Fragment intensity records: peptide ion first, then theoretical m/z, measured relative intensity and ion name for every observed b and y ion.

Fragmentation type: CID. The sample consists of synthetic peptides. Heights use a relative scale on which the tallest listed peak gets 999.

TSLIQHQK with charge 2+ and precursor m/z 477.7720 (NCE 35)
<pre>
147.113[347] y1
189.087[143] b2
270.648[20] y4++
275.171[184] y2
302.171[265] b3
327.190[20] y5++
340.690[20] b6++
383.732[999] y6++
404.719[326] b7++
412.230[347] y3
415.255[122] b4
427.248[428] y7++
540.289[612] y4
543.314[61] b5
653.373[816] y5
680.373[347] b6
766.457[428] y6
808.431[245] b7
</pre>

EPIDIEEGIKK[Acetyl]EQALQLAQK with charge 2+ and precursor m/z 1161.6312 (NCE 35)
<pre>
346.208[50] y3
455.214[20] b4
459.293[130] y4
568.298[30] b5
587.351[110] y5
663.891[10] y11++
697.340[60] b6
700.435[110] y6
748.943[80] y13++
771.472[130] y7
813.465[130] y14++
826.383[50] b7
868.459[100] b15++
877.986[100] y15++
883.404[100] b8
899.531[170] y8
932.489[30] b16++
934.528[999] y16++
989.031[40] b17++
992.042[310] y17++
996.488[180] b9
1024.549[50] b18++
1028.573[310] y9
1048.583[140] y18++
1088.578[90] b19++
1097.110[569] y19++
1124.583[50] b10
1198.679[410] y10
1294.689[80] b11
1326.774[430] y11
1423.731[70] b12
1439.858[70] y12
1496.880[280] y13
1551.790[50] b13
1622.827[40] b14
1625.922[170] y14
1735.911[70] b15
1754.965[110] y15
1863.970[40] b16
1868.049[30] y16
1977.054[50] b17
1983.076[10] y17
</pre>

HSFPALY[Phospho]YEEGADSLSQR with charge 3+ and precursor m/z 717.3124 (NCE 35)
<pre>
225.098[10] b2
235.113[10] b4++
270.632[20] b5++
303.178[60] y2
327.174[20] b6++
353.180[20] y6++
372.167[60] b3
388.698[20] y7++
390.210[370] y3
417.209[40] y8++
448.689[40] b7++
469.219[30] b4
481.731[70] y9++
503.294[140] y4
530.220[70] b8++
540.257[40] b5
546.252[70] y10++
590.326[140] y5
594.742[210] b9++
627.784[110] y11++
653.341[300] b6
659.263[270] b10++
687.774[330] b11++
705.353[999] y6
723.292[50] b12++
749.298[40] y12++
776.390[110] y7
780.806[140] b13++
805.840[50] y13++
824.322[260] b14++
833.411[200] y8
841.359[20] y14++
880.864[160] b15++
889.885[70] y15++
896.370[240] b7
924.380[200] b16++
962.454[140] y9
963.419[100] y16++
988.409[280] b17++
1006.935[30] y17++
1059.434[90] b8
1091.496[40] y10
1188.476[120] b9
1317.519[30] b10
1374.540[20] b11
1445.577[10] b12
</pre>